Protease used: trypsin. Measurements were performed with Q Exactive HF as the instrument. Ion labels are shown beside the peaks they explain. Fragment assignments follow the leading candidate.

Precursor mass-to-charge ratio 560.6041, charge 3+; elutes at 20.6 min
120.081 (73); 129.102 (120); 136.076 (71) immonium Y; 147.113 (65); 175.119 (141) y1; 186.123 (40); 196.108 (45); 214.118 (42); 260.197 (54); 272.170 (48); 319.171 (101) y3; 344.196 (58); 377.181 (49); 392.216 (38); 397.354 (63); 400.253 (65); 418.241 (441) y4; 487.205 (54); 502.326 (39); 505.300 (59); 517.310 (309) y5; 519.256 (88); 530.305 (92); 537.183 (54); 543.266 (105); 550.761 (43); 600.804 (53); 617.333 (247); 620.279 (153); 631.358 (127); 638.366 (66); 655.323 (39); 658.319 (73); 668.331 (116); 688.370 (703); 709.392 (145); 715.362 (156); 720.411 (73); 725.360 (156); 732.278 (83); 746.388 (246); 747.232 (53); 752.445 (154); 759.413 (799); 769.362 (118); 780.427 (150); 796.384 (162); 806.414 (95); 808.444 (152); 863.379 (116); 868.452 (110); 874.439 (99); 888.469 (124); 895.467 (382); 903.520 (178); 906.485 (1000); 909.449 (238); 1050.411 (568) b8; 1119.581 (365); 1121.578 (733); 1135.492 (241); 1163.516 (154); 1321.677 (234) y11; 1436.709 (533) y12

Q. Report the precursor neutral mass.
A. Applying (m/z − 1.00728) × 3 yields 1678.790 Da.

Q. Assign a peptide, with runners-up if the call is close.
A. DQDEREYNLVVGSR
How sure: confident, 99%
Close rivals: -
Further peaks fit a co-eluting peptide: LTFAASGVQAR, charge 2, m/z 560.81; its peaks: y5 530.305, y6 617.333, y7 688.370, y8 759.413